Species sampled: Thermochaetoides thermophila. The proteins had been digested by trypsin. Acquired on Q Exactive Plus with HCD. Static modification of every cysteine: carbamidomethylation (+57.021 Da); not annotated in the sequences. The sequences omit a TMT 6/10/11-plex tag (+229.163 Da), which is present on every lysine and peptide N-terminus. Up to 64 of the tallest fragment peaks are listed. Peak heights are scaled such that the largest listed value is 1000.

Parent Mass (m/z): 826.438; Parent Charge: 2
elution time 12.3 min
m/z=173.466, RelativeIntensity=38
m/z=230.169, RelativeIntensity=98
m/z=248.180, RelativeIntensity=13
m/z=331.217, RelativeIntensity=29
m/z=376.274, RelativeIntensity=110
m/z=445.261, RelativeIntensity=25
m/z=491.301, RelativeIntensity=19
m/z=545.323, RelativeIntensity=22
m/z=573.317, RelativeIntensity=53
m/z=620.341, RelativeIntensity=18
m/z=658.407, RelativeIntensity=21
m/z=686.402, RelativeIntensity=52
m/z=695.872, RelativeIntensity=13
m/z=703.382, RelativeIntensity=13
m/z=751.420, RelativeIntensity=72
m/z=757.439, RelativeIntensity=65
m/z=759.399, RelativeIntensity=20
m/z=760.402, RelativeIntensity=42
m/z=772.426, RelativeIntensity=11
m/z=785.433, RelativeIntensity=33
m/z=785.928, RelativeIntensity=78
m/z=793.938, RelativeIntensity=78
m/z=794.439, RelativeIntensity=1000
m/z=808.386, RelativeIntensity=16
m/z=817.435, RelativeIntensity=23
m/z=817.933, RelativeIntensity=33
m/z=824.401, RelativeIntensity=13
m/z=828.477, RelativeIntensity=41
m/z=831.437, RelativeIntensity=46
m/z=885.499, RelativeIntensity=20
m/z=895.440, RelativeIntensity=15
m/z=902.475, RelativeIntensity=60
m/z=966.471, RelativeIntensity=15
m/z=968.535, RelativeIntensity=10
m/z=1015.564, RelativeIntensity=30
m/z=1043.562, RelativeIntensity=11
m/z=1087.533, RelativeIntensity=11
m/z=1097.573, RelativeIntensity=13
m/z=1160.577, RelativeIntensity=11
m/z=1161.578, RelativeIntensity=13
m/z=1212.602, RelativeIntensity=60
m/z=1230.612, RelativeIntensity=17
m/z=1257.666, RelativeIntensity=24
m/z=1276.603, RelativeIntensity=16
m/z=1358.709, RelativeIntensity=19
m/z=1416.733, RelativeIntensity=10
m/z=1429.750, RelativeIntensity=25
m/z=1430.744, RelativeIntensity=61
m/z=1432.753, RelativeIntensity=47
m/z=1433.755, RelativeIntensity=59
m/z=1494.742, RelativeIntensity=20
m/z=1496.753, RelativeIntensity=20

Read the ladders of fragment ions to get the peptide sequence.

In neutral form, the 2+ precursor at m/z 826.438 has a mass of 1650.861 Da.

y ladder, read from the C-terminal end, beginning with water plus a proton (19.018):
y1 376.274: +357.256 = K(+229.16)
y2 491.301: +115.027 = D
y3 620.341: +129.040 = E
y5 824.401: +204.060 = tentatively G + M(+15.99), order unknown
y6 895.440: +71.039 = A
y7 966.471: +71.031 = A
From the last y ion up to MH+: 685.40 = a gap, not read here

From the N-terminus, the b series, with one proton (1.007) as its origin:
b1 331.217: +330.210 = T with the terminal +229.16
b2 445.261: +114.044 = N
b3 573.317: +128.056 = Q
b4 686.402: +113.085 = L/I
b5 757.439: +71.037 = A
b6 828.477: +71.038 = A
b7 885.499: +57.022 = G
b9 1161.578: +276.079 = tentatively E + M(+15.99), order unknown
b10 1276.603: +115.025 = D
Last b -> MH+ - H2O (whole peptide): 357.26 = K(+229.16)

Joining the ladders at b 885.499 and y 620.341: 147.04 = M(+15.99)

The matched sequence, TNQLAAGM[Oxidation]EDK, has a theoretical mass of 1650.865 Da. Caveat: nothing in these steps tells L from I.

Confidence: 99%
Annotation:
376.274,y1
491.301,y2
620.341,y3
824.401,y5
895.440,y6
966.471,y7
331.217,b1
445.261,b2
573.317,b3
686.402,b4
757.439,b5
828.477,b6
885.499,b7
1161.578,b9
1276.603,b10
703.382,y4-CH4SO
760.402,y5-CH4SO
831.437,y6-CH4SO
902.475,y7-CH4SO
1015.564,y8-CH4SO
1257.666,y10-CH4SO
968.535,b8-CH4SO
1097.573,b9-CH4SO
1212.602,b10-CH4SO
545.323,a3
658.407,a4
794.439,precursor-CH4SO++
817.435,precursor-H2O++
817.933,precursor-NH3++
230.169,cleaved tag